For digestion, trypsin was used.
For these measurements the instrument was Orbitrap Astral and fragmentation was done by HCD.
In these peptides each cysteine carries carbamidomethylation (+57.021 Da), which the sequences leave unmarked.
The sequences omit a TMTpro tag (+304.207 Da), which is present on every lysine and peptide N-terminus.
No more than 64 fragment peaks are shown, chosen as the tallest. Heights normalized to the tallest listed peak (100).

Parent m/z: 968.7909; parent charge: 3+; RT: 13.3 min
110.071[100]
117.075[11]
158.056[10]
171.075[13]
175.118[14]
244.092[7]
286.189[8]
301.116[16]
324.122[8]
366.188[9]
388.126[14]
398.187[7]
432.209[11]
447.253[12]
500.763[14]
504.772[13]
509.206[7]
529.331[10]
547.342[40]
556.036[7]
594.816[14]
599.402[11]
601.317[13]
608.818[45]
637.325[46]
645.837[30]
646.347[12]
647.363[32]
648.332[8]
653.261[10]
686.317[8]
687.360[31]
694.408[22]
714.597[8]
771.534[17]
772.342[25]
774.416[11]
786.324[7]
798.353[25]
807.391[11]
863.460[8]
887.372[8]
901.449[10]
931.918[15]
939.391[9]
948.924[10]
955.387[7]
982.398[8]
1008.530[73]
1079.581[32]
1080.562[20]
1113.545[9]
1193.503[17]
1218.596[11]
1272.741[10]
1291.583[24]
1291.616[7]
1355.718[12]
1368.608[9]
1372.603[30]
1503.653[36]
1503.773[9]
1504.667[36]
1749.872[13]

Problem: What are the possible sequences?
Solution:
  LEFAQDAHGQPDVSAFDFTSMMR (confidence 0.99)

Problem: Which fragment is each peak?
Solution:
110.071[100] Imm-H
117.075[11] unassigned
158.056[10] unassigned
171.075[13] unassigned
175.118[14] y1
244.092[7] int. QD
286.189[8] unassigned
301.116[16] unassigned
324.122[8] unassigned
366.188[9] unassigned
388.126[14] unassigned
398.187[7] unassigned
432.209[11] unassigned
447.253[12] unassigned
500.763[14] unassigned
504.772[13] unassigned
509.206[7] y8-NH3++
529.331[10] b2-H2O
547.342[40] b2
556.036[7] unassigned
594.816[14] unassigned
599.402[11] unassigned
601.317[13] unassigned
608.818[45] b8++
637.325[46] b9++
645.837[30] unassigned
646.347[12] unassigned
647.363[32] unassigned
648.332[8] unassigned
653.261[10] unassigned
686.317[8] unassigned
687.360[31] unassigned
694.408[22] b3
714.597[8] unassigned
771.534[17] unassigned
772.342[25] y6
774.416[11] unassigned
786.324[7] unassigned
798.353[25] unassigned
807.391[11] b12++
863.460[8] unassigned
887.372[8] y7
901.449[10] unassigned
931.918[15] unassigned
939.391[9] unassigned
948.924[10] y17++
955.387[7] unassigned
982.398[8] unassigned
1008.530[73] b6
1079.581[32] b7
1080.562[20] unassigned
1113.545[9] unassigned
1193.503[17] unassigned
1218.596[11] unassigned
1272.741[10] unassigned
1291.583[24] y11
1291.616[7] unassigned
1355.718[12] unassigned
1368.608[9] unassigned
1372.603[30] unassigned
1503.653[36] y13
1503.773[9] unassigned
1504.667[36] y13 iso1
1749.872[13] unassigned